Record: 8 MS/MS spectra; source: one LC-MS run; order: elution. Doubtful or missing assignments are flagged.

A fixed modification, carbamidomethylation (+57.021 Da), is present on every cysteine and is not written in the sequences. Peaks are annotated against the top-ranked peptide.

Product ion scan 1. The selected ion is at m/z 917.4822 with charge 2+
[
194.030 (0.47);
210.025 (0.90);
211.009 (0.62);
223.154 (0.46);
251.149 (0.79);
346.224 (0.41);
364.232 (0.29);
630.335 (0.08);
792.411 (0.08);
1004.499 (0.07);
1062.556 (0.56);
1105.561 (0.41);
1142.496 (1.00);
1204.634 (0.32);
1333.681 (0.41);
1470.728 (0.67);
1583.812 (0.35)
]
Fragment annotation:
y_10: 1105.561
y_11: 1204.634
y_12: 1333.681
y_13: 1470.728
y_14: 1583.812
y_14^2+: 792.411
b_2: 251.149
b_3: 364.232
b_5: 630.335
b_3-H2O: 346.224
a_2: 223.154
Likeliest peptide: HIIHEVTSPQAFEGLR (0.90)
Modified residues: none; Elemental formula: C82H128N24O24; Intensity explained: 54%; Stretches of unproven order: H1-I2, T7-R16

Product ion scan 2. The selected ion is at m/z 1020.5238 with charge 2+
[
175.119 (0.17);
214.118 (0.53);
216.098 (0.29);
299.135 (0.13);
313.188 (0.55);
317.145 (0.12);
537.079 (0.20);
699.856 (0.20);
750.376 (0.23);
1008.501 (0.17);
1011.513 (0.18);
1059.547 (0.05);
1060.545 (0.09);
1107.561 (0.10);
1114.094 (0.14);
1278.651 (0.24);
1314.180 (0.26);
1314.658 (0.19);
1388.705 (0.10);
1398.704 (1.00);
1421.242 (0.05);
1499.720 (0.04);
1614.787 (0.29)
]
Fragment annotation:
y_1: 175.119
y_8: 1008.501
y_9: 1107.561
y_12: 1398.704
y_12^2+: 699.856
y_13^2+: 750.376
y_14: 1614.787
b_2: 214.118
b_3: 313.188
p-H2O^2+: 1011.513
Likeliest peptide: VNVIDTPGHVDFTIEVER (0.90)
Modified residues: none; Elemental formula: C90H142N24O30; Intensity explained: 65%; Stretches of unproven order: V1-N2, P7-H9, D11-E17

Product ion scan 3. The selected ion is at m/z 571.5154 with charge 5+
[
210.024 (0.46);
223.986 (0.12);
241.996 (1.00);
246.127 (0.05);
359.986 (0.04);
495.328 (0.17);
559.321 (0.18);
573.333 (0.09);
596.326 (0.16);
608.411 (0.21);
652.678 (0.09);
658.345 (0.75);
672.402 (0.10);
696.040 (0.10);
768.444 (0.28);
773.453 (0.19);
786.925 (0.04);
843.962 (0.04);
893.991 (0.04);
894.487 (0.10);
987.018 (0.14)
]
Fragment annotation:
y_5: 559.321
y_6: 672.402
y_7: 773.453
y_14^2+: 786.925
y_16^2+: 893.991
y_16^3+: 596.326
y_18^2+: 987.018
y_18^3+: 658.345
y_19^3+: 696.040
b_5: 495.328
b_6: 608.411
b_7: 768.444
Likeliest peptide: GLKPVLCIGETLEEREAGKTLEVVGR (0.90)
Modified residues: only the fixed ones; Elemental formula: C123H213N35O40S; Intensity explained: 54%; Stretches of unproven order: G1-V5, G9-E10, T11-L12, E13-K19, E22-R26

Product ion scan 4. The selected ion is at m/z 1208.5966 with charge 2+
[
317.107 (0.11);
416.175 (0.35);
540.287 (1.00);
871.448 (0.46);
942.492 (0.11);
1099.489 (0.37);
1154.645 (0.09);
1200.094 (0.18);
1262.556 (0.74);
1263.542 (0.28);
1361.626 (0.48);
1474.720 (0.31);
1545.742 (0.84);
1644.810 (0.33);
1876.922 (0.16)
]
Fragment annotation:
y_5: 540.287
y_10: 1099.489
y_11: 1262.556
y_12: 1361.626
y_13: 1474.720
y_14: 1545.742
y_15: 1644.810
b_3: 317.107
b_4: 416.175
b_8: 871.448
b_9: 942.492
b_11: 1154.645
b_17: 1876.922
p-NH3^2+: 1200.094
Likeliest peptide: DSNVLDKVALVYGQMNEPPGNR (0.90)
Modified residues: none; Elemental formula: C103H166N30O35S; Intensity explained: 95%; Stretches of unproven order: D1-N3, L5-K7, G13-E17, P18-R22

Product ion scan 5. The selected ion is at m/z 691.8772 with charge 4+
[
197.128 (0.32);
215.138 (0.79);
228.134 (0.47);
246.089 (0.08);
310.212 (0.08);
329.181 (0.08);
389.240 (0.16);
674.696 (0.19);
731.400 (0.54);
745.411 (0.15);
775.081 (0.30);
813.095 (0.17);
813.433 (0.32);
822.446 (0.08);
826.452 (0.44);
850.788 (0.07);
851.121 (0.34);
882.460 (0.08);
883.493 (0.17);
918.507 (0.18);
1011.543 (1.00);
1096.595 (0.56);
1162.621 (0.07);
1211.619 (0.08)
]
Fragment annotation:
y_3: 389.240
y_7: 745.411
y_8: 882.460
y_15^2+: 826.452
y_17^2+: 918.507
y_19^2+: 1011.543
y_19^3+: 674.696
y_21^2+: 1096.595
y_21^3+: 731.400
y_22^3+: 775.081
y_23^3+: 813.095
y_24^3+: 850.788
b_2: 215.138
b_2-H2O: 197.128
b_3-H2O: 310.212
int LN: 228.134
int NM: 246.089
int TLN: 329.181
y_23^3+ M+1: 813.433
Likeliest peptide: ITLNMGLGEAIGDKKVIEHAVADLEK (0.90)
Modified residues: none; Elemental formula: C121H206N32O39S; Intensity explained: 89%; Stretches of unproven order: I1-T2, G6-L7, G8-E9, A10-I11, G12-E18, A20-D23, L24-K26

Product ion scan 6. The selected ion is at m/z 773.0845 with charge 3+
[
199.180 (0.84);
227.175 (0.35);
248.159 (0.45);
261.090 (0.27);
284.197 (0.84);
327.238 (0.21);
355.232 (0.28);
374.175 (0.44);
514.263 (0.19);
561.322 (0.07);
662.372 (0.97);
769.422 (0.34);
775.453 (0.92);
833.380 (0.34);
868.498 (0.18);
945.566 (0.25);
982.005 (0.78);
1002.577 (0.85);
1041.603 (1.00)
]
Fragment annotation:
y_2: 248.159
y_5: 561.322
y_6: 662.372
y_7: 775.453
y_9: 945.566
y_10: 1002.577
y_19^2+: 982.005
b_2: 227.175
b_3: 284.197
b_4: 355.232
b_8: 769.422
b_9: 868.498
a_2: 199.180
a_4: 327.238
int PPGYV: 514.263
Likeliest peptide: LIGAPPGYVGFDQGGLLTEAITK (0.99)
Modified residues: none; Elemental formula: C107H169N25O32; Intensity explained: 79%; Stretches of unproven order: P5-Y8, G10-Q13, G15-L16, E19-I21, T22-K23

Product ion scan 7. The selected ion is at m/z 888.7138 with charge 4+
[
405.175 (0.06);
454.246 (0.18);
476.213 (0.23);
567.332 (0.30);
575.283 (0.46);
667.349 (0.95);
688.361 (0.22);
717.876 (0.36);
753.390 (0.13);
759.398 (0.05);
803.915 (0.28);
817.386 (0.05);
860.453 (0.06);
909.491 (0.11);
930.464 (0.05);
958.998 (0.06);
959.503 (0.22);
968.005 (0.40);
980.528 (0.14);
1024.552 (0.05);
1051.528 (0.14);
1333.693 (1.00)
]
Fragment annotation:
y_5: 567.332
y_8: 909.491
y_9: 980.528
y_12: 1333.693
y_12^2+: 667.349
y_13^2+: 717.876
y_14^2+: 753.390
y_15^2+: 803.915
y_16^2+: 860.453
y_19^2+: 968.005
y_20^2+: 1024.552
b_4: 405.175
b_5: 476.213
b_6: 575.283
b_7: 688.361
b_8: 759.398
b_10: 1051.528
y_19-H2O^2+: 958.998
y_19-NH3^2+: 959.503
int PVWA: 454.246
Likeliest peptide: AFADAVIAYEPVWAIGTGLTATPQQAQDVHAAIR (0.90)
Modified residues: none; Elemental formula: C161H247N43O48; Intensity explained: 98%; Stretches of unproven order: A1-D4, Y9-E10, P11-A14, G16-G18, P23-Q25, Q27-V29, H30-R34

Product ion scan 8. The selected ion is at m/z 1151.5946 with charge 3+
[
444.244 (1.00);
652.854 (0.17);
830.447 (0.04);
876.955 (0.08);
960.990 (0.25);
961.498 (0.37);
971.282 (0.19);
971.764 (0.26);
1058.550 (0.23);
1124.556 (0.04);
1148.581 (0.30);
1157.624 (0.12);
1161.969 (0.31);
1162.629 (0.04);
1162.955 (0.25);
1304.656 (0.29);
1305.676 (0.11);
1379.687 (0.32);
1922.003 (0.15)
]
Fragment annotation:
y_4: 444.244
y_8: 830.447
y_10: 1058.550
y_11: 1157.624
y_21^2+: 1124.556
b_13^2+: 652.854
b_22^2+: 1148.581
Likeliest peptide: GDVHDIGKNIVGVVLGCNGYDIVDLGVMVPAEK (0.60); else anything else (0.40)

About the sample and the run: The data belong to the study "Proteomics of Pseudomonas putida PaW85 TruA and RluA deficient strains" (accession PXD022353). Organism of origin: Pseudomonas putida KT2440. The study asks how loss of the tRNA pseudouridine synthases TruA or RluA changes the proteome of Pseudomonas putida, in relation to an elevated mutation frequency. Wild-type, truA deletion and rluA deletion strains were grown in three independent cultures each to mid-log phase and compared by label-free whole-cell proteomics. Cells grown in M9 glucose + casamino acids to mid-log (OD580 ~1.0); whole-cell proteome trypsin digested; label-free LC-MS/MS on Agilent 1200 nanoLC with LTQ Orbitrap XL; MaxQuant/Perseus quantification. Sample conditions: strain: PaW85 (KT2440 isogenic); material: whole cells; genotype: wild type; medium: M9 glucose + casamino acids; time: mid-log phase. Digested with trypsin. Data acquired on LTQ Orbitrap XL.